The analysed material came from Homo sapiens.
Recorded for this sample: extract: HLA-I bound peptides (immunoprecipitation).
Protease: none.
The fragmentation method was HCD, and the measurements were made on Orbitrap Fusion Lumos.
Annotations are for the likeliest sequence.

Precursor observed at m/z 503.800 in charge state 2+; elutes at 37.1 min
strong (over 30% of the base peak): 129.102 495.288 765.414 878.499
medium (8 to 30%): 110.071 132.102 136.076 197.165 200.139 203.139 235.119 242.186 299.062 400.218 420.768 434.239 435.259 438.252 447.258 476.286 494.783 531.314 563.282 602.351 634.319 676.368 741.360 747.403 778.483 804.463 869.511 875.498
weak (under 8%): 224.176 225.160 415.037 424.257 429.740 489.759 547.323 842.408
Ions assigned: y1+ (132.102), imm(Y) (136.076), internal-AK (200.139), y2+ (203.139), b2-H2O+ (224.176), b2-NH3+ (225.160), b2+ (242.186), internal-AKAE (400.218), b8-NH3++ (429.740), internal-YAKA (434.239), b8++ (438.252), b4+ (476.286), parent-NH3++ (495.288), y5+ (531.314), y6+ (602.351), y7-H2O+ (747.403), y7+ (765.414), b7+ (804.463), b8+ (875.498), y8+ (878.499)
Proposed sequence: KLYAKAEAL (0.99)
Formula: C47H79N11O13 | Calculated monoisotopic mass: 1005.5859 Da | Share of listed intensity explained: 50% | Backbone bonds with an ion: 6 of 8 | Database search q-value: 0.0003 | Protein's organism: Homo sapiens | Observed mass: 1005.585 Da